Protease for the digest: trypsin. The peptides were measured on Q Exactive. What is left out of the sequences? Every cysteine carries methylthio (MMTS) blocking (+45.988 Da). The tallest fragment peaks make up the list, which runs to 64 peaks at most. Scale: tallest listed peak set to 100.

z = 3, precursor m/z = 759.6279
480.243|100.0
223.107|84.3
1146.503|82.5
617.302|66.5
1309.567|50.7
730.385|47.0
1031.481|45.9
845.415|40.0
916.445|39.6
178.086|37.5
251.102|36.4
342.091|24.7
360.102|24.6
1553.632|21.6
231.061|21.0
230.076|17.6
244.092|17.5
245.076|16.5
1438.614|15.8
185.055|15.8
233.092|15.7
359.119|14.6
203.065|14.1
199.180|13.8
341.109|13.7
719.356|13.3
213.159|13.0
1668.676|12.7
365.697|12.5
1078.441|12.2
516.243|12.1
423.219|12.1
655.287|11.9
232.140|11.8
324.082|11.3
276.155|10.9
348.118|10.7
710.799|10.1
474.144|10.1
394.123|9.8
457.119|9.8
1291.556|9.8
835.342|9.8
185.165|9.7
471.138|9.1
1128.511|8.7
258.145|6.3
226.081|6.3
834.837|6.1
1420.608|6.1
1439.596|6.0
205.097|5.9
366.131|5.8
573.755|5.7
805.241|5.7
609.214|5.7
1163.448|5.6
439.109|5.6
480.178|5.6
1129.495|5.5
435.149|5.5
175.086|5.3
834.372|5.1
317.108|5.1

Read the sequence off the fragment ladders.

The precursor at m/z 759.6279 with charge 3+ has a neutral mass of 2275.862 Da.

Reading the y ions from the C-terminus, with water plus a proton (19.018) as the start:
y2 276.155: +257.137 = a gap that may be E + K, or R + T (this step gives no order)
y3 423.219: +147.064 = F
y4 480.243: +57.024 = G
y5 617.302: +137.059 = H
y6 730.385: +113.083 = L/I
y7 845.415: +115.030 = D
y8 916.445: +71.030 = A
y9 1031.481: +115.036 = D
y10 1146.503: +115.022 = D
y11 1309.567: +163.064 = Y
y12 1438.614: +129.047 = E
y13 1553.632: +115.018 = D
y14 1668.676: +115.044 = D
Taking the last y ion from MH+ leaves 608.19 = a stretch that the mass alone does not identify

b series, read from the N-terminus, starting from a proton (1.007):
b2 251.102: +250.095 = a gap that may be S + Y (this step gives no order)
b3 366.131: +115.029 = D
b4 480.178: +114.047 = N
b5 609.214: +129.036 = E

What the steps support is (250.095 Da)DNEDDEYDDADLHGF(257.137 Da); they leave the rest open. I and L are not distinguished.

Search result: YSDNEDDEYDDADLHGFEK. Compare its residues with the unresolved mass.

Gap 250.095 -> YS (250.095)
Gap 257.137 -> EK (257.138)
Calculated mass 2275.867 Da; observed 2275.862 Da.

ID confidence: 0.99
Ion assignments: y4 = 480.243; a2 = 223.107; y10 = 1146.503; y5 = 617.302; y11 = 1309.567; y6 = 730.385; y9 = 1031.481; y7 = 845.415; y8 = 916.445; b2 = 251.102; int EDD-H2O = 342.091; int EDD = 360.102; y13 = 1553.632; int DD = 231.061; int DN = 230.076; int NE = 244.092; int ED = 245.076; y12 = 1438.614; int SD-H2O = 185.055; b2-H2O = 233.092; int DNE = 359.119; int SD = 203.065; int DNE-H2O = 341.109; y14 = 1668.676; y6++ = 365.697; y9++ = 516.243; y3 = 423.219; y11++ = 655.287; y2 = 276.155; b3-H2O = 348.118; y12-H2O++ = 710.799; int DNED = 474.144; int YDD = 394.123; y11-H2O = 1291.556; y14++ 13C = 835.342; y2-H2O = 258.145; int NE-H2O = 226.081; y14++ = 834.837; y12-H2O = 1420.608; int GF = 205.097; b3 = 366.131; y10++ = 573.755; b5 = 609.214; b4 = 480.178; int SDN = 317.108